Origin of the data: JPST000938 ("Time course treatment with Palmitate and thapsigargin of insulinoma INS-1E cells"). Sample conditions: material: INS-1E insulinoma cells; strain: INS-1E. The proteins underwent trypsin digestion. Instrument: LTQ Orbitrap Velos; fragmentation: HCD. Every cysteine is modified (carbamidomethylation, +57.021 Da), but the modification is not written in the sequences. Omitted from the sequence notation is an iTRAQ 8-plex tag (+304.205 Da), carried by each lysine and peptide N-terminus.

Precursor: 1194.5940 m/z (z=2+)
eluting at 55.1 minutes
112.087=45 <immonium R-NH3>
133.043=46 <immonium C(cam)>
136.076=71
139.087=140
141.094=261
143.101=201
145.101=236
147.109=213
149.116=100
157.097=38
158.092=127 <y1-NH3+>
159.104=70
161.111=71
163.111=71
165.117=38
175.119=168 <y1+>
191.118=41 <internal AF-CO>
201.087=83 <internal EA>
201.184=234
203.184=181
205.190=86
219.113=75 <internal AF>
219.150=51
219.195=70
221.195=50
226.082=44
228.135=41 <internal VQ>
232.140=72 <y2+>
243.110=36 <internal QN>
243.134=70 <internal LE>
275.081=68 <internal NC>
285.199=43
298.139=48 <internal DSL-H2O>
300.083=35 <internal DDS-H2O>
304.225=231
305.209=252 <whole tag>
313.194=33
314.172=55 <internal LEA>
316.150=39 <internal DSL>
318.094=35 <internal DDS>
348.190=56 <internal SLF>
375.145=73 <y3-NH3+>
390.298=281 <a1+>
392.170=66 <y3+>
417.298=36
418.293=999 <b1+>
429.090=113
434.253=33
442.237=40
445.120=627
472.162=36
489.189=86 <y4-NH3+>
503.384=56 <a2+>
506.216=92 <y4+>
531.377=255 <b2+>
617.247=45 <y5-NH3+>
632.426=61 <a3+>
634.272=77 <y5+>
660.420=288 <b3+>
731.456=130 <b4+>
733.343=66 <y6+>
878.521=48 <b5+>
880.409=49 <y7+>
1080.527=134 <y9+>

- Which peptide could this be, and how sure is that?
  ILEAFAEDDSLFVQNCGR
Confidence: secure
Other candidates: n/a